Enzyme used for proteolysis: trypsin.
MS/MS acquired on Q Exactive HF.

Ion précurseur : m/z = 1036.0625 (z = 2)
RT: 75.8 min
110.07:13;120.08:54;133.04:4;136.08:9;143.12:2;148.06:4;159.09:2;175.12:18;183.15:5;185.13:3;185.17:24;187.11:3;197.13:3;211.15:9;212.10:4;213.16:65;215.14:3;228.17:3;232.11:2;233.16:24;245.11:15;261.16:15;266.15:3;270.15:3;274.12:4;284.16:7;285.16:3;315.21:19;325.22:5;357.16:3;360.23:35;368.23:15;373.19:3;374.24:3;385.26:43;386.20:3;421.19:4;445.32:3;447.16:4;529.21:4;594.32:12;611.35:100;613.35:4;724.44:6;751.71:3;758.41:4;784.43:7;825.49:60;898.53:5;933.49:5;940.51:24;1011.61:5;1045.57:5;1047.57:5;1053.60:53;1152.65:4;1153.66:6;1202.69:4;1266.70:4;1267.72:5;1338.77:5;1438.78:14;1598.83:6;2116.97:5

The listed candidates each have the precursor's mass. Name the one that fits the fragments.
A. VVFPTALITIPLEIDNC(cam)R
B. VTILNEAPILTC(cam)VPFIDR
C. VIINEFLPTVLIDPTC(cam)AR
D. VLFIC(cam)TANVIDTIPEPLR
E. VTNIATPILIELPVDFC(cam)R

Pick D, VLFIC(cam)TANVIDTIPEPLR. Counting the matched b and y ions gives 1 for A, 1 for B, 2 for C, 12 for D and 1 for E.

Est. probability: 99%
Peaks accounted for:
  611.35 y5
  213.16 b2
  825.49 y7
  120.08 immonium F
  1053.60 y9
  385.26 y3
  360.23 b3
  233.16 int. LF-CO
  940.51 y8
  185.17 a2
  175.12 y1
  261.16 int. LF
  368.23 y3-NH3
  1438.78 y13
  594.32 y5-NH3
  211.15 int. IP
  724.44 y6
  1598.83 y14
  183.15 int. IP-CO
  133.04 immonium C(cam)
  447.16 int. C(cam)TAN
  1266.70 y11
  421.19 int. FIC(cam)
  215.14 int. TI
  285.16 int. ANV
  197.13 int. TI-H2O
  386.20 int. TANV